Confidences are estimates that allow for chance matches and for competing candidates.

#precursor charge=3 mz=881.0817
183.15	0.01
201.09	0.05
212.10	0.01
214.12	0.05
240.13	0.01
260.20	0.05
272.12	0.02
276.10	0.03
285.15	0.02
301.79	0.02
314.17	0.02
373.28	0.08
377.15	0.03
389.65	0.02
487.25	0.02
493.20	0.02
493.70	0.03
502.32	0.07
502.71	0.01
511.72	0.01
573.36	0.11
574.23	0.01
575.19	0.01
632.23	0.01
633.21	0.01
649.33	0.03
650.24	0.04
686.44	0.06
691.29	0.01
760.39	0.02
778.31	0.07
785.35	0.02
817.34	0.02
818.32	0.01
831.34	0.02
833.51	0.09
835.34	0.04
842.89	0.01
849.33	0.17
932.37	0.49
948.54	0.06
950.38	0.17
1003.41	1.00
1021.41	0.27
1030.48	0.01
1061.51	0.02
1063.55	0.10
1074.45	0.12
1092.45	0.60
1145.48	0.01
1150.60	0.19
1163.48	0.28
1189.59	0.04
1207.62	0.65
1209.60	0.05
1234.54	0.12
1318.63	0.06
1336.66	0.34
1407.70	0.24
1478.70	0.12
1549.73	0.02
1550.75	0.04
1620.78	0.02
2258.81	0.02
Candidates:
#1 M(ox)QTSGEQATAAAAAEGSDDFLAELLK, probability 0.99
Modified residues: oxidation on M1
Chemical formula: C110H177N29O44S
Mass error: +0.3 ppm
Intensity explained: 90%
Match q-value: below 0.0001
From protein: PEX19 protein (SMACR_05585, A0A8S8ZGQ8)
Protein's organism: Sordaria macrospora
Ion assignments: 1003.41 b10-H2O, 1207.62 y11, 1092.45 b11, 932.37 b9-H2O, 1336.66 y12, 1163.48 b12, 1021.41 b10, 1407.70 y13, 1150.60 y10, 950.38 b9, 849.33 b8, 1074.45 b11-H2O, 1234.54 b13, 573.36 y5, 1063.55 y9, 833.51 y7, 373.28 y3, 778.31 b7, 502.32 y4, 686.44 y6, 1318.63 y12-H2O, 948.54 y8, 260.20 y2, 214.12 internal AAA, 201.09 internal AE, 650.24 b6, 1189.59 y11-H2O, 377.15 b3, 276.10 b2, 272.12 internal AAE, 314.17 internal LAE, 285.15 internal AAAA, 1620.78 y16, 831.34 b8-H2O, 633.21 b6-NH3, 1145.48 b12-H2O, 212.10 b2-CH4SO, 632.23 b6-H2O

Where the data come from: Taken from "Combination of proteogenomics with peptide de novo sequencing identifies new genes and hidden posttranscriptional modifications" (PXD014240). Sample species: Sordaria macrospora. The sample was digested using trypsin.